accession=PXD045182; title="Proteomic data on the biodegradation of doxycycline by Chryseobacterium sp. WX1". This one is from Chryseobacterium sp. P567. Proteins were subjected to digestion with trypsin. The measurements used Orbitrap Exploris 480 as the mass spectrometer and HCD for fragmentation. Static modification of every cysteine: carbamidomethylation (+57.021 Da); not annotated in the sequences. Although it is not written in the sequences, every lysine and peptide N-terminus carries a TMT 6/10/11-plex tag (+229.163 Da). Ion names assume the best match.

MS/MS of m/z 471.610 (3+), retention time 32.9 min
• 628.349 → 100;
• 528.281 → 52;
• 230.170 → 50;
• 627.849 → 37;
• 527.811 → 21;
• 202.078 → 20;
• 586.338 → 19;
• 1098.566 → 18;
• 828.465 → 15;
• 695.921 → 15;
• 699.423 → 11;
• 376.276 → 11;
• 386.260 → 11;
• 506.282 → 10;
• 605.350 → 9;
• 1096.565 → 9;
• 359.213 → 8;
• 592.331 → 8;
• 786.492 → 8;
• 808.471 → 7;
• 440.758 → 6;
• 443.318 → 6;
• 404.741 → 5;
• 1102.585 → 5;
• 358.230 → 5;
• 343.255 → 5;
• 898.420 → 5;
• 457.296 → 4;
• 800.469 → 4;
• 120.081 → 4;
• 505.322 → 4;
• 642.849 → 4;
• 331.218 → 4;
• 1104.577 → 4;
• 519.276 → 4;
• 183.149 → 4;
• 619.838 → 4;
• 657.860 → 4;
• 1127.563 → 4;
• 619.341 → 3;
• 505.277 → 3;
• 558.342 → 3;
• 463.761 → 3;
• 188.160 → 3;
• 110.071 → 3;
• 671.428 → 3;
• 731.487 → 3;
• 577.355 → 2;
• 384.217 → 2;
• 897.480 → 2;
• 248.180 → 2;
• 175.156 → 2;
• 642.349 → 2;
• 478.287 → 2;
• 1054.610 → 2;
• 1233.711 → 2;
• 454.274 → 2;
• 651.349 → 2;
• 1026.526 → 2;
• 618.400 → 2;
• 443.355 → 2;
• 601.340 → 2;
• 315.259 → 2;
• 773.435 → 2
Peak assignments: 376.276 = y1 +K, 808.471 = y5, 404.741 = y5++, 454.274 = y6++ +V, 1054.610 = y7 +F, 527.811 = y7++, 359.213 = b1 +E, 506.282 = b2 +F, 605.350 = b3 +V, 773.435 = b5 +PA, 331.218 = a1, 478.287 = a2, 577.355 = a3, 120.081 = imm F, 230.170 = tag ion
Peptide call: EFVPAIEK and a sodium ion in place of a proton (+21.982 Da), position not fixed by the fragments (0.90)
From protein: Elongation factor G (fusA, A0A1Z3W7D5) | Position in protein: 549-556